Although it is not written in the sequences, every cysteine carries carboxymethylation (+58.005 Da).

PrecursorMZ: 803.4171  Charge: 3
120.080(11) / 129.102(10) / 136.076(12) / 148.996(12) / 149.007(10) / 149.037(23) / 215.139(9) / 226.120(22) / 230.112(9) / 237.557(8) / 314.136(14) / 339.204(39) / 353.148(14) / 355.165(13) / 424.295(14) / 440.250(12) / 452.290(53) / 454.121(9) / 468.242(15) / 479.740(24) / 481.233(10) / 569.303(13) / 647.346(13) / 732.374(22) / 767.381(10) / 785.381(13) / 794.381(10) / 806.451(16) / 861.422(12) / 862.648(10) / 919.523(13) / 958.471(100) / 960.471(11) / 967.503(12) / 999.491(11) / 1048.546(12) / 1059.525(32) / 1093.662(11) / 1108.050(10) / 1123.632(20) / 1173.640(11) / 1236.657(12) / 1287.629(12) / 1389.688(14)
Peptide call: PQLIPEQITTDITPECLVSPR, high
Mods: only the fixed ones
Matched intensity: 53%
Backbone bonds with an ion: 11 of 20
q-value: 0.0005
From protein: Fermitin family homolog 2 (FERMT2, Q96AC1)
Position in protein: 505-525
Organism: Homo sapiens
Neutral mass: 2407.229 Da
Termini: one end was not made by the enzyme
Order not shown by the fragments: P1-Q2, P5-Q7, C16-R21
Fragment assignments: 215.139 internal-IT | 226.120 b(2) | 339.204 b(3) | 355.165 internal-PEQ | 424.295 a(4) | 452.290 b(4) | 479.740 y(8) 2+ | 732.374 y(6) | 806.451 b(7) | 861.422 y(7) | 919.523 b(8) | 958.471 y(8) | 1059.525 y(9) | 1236.657 b(11) | 1287.629 y(11)

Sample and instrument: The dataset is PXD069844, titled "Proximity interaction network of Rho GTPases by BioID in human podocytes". This sample is of Homo sapiens origin. Sample conditions: material: immortalized podocytes, streptavidin pulldown; treatment: BioID bait Rac1; genotype: nucleotide-free mutant. The proteins had been digested by trypsin. What were the spectra measured on? Orbitrap Fusion.